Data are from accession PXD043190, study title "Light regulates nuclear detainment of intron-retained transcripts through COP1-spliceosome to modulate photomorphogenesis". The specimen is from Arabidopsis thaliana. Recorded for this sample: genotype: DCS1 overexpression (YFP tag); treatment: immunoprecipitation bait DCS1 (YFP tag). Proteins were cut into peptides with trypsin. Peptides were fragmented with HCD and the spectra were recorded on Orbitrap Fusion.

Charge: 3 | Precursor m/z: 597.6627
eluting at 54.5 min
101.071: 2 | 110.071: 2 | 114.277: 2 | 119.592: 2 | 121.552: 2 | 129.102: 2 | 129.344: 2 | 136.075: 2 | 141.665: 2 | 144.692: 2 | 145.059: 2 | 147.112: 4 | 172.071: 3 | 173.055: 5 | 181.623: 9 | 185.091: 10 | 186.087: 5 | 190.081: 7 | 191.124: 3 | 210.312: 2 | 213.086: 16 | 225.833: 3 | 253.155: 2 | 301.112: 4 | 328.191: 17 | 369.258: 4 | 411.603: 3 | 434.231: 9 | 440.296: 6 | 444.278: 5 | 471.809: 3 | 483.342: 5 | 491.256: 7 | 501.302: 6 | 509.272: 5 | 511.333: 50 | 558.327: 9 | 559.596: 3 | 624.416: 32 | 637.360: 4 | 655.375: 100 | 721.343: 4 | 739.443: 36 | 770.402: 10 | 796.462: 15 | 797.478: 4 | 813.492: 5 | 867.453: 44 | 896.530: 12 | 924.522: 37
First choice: RLVAAIDGQPDPGGPTVK (prob. 99%)
Molecular formula: C78H131N23O25
Precursor error: -1.3 ppm
Matched intensity: 86%
Bond coverage: 13 of 17
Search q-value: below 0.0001
Neutral mass: 1789.966 Da
Residues whose order the peaks leave open: R1-V3, P15-V17
Marked peaks:
101.07: imm Q
129.10: y1-H2O
145.06: int. DG-CO
147.11: y1
173.06: int. DG
185.09: int. PD-CO
186.09: int. GQ
213.09: int. PD
301.11: int. DGQ
328.19: y7++
369.26: b3
434.23: y9++
440.30: b4
444.28: y4
483.34: a5
501.30: y5
509.27: int. PGGPTV
511.33: b5
558.33: y6
624.42: b6
637.36: y7-H2O
655.38: y7
739.44: b7
770.40: y8
796.46: b8
867.45: y9
896.53: a9
924.52: b9